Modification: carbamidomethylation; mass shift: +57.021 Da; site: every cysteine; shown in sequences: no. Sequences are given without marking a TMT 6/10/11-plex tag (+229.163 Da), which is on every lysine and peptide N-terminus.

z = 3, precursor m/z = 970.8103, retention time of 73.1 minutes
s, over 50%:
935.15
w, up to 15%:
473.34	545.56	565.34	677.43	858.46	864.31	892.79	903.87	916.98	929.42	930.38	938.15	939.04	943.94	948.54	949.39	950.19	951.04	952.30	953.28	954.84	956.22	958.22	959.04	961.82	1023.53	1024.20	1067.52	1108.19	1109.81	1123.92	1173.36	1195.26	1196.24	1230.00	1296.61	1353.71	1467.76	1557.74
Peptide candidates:
* ERPTPSLNNN[Deamidated]CTTSEDSLVLYNR: 45%
* ERPTPSLN[Deamidated]NNCTTSEDSLVLYNR: 20%
* ERPTPSLNN[Deamidated]NCTTSEDSLVLYNR: 20%
Same sequence; the site is what is uncertain.
Protein match: Bifunctional glutamate/proline--tRNA ligase (EPRS1, P07814) | Position in protein: 734-756 | Organism: Homo sapiens | Observed mass: 2909.409 Da
Fragment matches under the best match: 565.34 = y4, 677.43 = b10^2, 858.46 = b13^2, 864.31 = y7, 951.04 = y16^2, 1024.20 = b16^2, 1067.52 = b17^2, 1123.92 = b18^2, 1230.00 = b20^2, 1296.61 = y11, 1353.71 = b10, 1557.74 = y13

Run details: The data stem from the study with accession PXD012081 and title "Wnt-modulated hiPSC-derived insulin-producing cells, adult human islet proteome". Sample organism: Homo sapiens. Experimental condition: run type: fraction series; material: hiPSC-derived pancreatic endocrine cells and adult pancreatic islets (mixed in TMT pool); extract: basic pH reversed-phase peptide fraction. The enzyme used for digestion was trypsin. Peptides were fragmented with CID and the spectra were recorded on Orbitrap Fusion. Expect fragment mass errors of up to 0.5 m/z.